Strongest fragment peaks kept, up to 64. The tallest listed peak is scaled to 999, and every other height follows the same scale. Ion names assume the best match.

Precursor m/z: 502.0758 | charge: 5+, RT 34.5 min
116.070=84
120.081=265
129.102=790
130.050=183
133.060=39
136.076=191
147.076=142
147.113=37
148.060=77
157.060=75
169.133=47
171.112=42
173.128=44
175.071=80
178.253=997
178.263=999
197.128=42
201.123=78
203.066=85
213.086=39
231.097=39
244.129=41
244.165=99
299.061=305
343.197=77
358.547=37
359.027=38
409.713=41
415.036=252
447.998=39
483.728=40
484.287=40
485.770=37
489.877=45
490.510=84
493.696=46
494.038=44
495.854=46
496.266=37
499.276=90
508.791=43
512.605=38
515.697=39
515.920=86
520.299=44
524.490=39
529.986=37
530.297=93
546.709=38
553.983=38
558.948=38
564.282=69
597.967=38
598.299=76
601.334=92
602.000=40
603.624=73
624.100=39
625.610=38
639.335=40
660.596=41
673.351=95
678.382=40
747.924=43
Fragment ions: 147.08 -> y1 +Q | 343.20 -> y3 +PV | 673.35 -> y6 +SDK | 203.07 -> b2 +SD | 530.30 -> b5 +AKK | 601.33 -> b6 +A | 520.30 -> b15 3+ | 130.05 -> y1-NH3 | 485.77 -> b10-H2O 2+ | 175.07 -> a2 | 120.08 -> imm(F)
Sequences that fit:
* SDAKKAASKTLLEKSQFSDKPVQ | 0.90
Modified residues: none | Molecular formula: C109H184N30O37 | Precursor error: -0.5 ppm | Intensity explained: 17% | Bond coverage: 7 of 22 | From protein: Chitinase domain-containing protein 1 (CHID1, Q9BWS9) | Residues: 24-46

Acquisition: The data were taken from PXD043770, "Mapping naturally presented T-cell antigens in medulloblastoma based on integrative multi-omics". Taxon: Homo sapiens. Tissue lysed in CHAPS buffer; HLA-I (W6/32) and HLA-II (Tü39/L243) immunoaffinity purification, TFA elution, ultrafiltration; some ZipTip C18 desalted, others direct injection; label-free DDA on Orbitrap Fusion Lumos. Conditions of this sample: material: brain tumor tissue; clinical group: medulloblastoma; extract: HLA class II immunoprecipitation (Tü39 and L243). Which protease was used? None; the peptides were measured undigested. Fragmentation by HCD; spectra measured on Orbitrap Fusion Lumos.